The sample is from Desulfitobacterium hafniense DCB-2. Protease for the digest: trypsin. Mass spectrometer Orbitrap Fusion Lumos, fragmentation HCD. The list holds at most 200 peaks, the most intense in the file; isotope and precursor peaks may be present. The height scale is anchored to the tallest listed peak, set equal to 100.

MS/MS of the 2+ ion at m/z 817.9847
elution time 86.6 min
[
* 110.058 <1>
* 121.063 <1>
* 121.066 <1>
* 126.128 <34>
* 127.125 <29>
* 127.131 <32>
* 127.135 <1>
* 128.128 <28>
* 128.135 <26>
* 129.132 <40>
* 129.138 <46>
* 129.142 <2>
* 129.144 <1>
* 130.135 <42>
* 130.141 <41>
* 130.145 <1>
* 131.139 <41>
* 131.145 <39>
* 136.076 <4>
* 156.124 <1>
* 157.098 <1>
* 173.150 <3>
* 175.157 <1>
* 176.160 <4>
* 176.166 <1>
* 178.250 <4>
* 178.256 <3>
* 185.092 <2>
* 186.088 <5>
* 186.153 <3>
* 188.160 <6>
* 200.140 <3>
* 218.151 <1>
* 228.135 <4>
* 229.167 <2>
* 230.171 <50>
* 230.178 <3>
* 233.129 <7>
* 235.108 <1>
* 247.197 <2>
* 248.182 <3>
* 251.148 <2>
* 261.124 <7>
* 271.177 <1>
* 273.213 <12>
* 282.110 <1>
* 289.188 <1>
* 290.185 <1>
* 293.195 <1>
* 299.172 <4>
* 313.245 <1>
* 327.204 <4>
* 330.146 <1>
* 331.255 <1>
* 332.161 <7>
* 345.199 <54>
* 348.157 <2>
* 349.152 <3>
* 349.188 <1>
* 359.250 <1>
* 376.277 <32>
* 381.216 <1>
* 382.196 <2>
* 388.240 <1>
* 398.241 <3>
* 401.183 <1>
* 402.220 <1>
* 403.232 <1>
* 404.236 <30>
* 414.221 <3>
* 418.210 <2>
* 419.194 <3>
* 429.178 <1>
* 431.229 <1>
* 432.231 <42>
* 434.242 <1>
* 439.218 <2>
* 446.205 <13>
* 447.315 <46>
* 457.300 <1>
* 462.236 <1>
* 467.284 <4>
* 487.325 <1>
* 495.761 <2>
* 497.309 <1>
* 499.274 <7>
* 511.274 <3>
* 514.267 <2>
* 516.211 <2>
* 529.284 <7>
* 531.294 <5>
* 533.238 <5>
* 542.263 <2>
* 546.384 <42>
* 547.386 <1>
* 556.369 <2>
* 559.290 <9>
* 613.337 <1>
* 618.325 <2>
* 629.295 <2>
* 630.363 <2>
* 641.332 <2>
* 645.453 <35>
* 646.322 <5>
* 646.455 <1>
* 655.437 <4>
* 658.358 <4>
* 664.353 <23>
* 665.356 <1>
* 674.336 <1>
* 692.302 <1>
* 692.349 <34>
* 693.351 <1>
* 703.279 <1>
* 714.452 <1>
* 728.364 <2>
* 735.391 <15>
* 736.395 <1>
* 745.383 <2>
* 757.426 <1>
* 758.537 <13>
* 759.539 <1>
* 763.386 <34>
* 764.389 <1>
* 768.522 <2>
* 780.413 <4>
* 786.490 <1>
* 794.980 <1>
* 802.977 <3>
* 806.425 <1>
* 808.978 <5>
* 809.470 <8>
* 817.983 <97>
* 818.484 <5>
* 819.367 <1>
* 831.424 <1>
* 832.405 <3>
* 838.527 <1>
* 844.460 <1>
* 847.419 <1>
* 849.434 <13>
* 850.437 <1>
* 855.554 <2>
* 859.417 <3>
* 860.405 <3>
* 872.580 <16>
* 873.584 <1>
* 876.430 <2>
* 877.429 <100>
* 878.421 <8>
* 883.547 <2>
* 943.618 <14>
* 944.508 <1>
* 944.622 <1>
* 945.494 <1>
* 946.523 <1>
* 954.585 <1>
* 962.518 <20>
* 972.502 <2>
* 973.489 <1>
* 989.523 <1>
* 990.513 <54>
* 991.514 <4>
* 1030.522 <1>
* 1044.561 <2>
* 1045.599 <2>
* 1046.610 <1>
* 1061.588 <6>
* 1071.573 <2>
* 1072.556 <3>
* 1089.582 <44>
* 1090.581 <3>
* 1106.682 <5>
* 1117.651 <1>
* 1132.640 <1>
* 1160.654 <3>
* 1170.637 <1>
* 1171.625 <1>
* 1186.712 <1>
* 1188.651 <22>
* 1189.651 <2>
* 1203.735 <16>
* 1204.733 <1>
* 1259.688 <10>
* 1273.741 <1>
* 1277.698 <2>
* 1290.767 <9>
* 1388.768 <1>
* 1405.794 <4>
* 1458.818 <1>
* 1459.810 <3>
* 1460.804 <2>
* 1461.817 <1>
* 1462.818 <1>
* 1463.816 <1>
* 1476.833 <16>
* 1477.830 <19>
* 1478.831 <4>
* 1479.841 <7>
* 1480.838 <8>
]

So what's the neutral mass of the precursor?
A neutral mass of 1633.955 Da follows from (m/z − 1.00728) × 2.

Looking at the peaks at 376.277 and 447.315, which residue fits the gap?
Gap of 71.038 observed, consistent with residue mass 71.037 for alanine (A).

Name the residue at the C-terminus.
K, that is, lysine.

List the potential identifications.
[TMT6plex]-DSPYANIVVAK[TMT6plex], 99%

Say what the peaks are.
b6 = 877.429 | precursor^2 = 817.983 | b1 = 345.199 | b7 = 990.513 | intact tag = 230.171 | reporter ion = 129.138 | y2 = 447.315 | b8 = 1089.582 | b2 = 432.231 | y3 = 546.384 | reporter ion = 130.135 | reporter ion = 131.139 | reporter ion = 130.141 | reporter ion = 129.132 | reporter ion = 131.145 | y4 = 645.453 | b5 = 763.386 | reporter ion = 126.128 | b4 = 692.349 | y1 = 376.277 | reporter ion = 127.131 | a2 = 404.236 | reporter ion = 127.125 | reporter ion = 128.128 | reporter ion = 128.135 | a4 = 664.353 | b9 = 1188.651 | a7 = 962.518 | y9 = 1203.735 | y6 = 872.580 | a5 = 735.391 | y7 = 943.618 | a6 = 849.434 | y5 = 758.537 | int. PYAN = 446.205 | b10 = 1259.688 | y10 = 1290.767 | int. PYANI = 559.290 | precursor-NH3^2 = 809.470 | int. PY-CO = 233.129 | int. PY = 261.124 | int. PYA = 332.161 | b3 = 529.284 | a8 = 1061.588 | y8 = 1106.682 | precursor^2 13C = 818.484 | int. AN = 186.088 | precursor-H2O^2 = 808.978 | int. NIV = 327.204 | Y immonium = 136.076 | int. PYANIV = 658.358 | int. ANI = 299.172 | b7 13C = 991.514 | int. NI = 228.135 | b6-H2O = 859.417 | b3-H2O = 511.274 | int. NI-CO = 200.140 | b8 13C = 1090.581 | b2-H2O = 414.221 | int. ANIV = 398.241 | b8-NH3 = 1072.556 | a9 = 1160.654 | int. YAN = 349.152 | b6-NH3 = 860.405 | int. SPYA = 419.194 | b8-H2O = 1071.573 | int. SPY = 348.157 | b7-H2O = 972.502 | b9 13C = 1189.651 | y6-NH3 = 855.554 | int. SP = 185.092 | reporter ion = 129.142 | b7-NH3 = 973.489 | b9-NH3 = 1171.625 | b5 13C = 764.389 | int. SP-CO = 157.098 | int. YANI = 462.236 | a6 13C = 850.437 | y4 13C = 646.455 | y6 13C = 873.584 | y3 13C = 547.386 | reporter ion = 130.145 | int. YA = 235.108 | b4 13C = 693.351 | int. SPY-H2O = 330.146 | reporter ion = 129.144 | y1-NH3 = 359.250 | reporter ion = 127.135 | b4-H2O = 674.336 | a4 13C = 665.356 | a5 13C = 736.395 | y9-NH3 = 1186.712 | b9-H2O = 1170.637 | y7 13C = 944.622 | y5 13C = 759.539 | y9 13C = 1204.733 | y10-NH3 = 1273.741

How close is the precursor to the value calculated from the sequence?
Since the calculated m/z is 817.9795, the error works out to +6.3 ppm.

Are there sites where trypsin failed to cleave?
Count: 0.

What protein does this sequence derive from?
Lipoprotein (Dhaf_1485, B8FP12), residues 234 to 244.

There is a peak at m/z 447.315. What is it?
The ion y2 gives the peak at m/z 447.315; it corresponds to the last 2 residues (AK), charge 1+.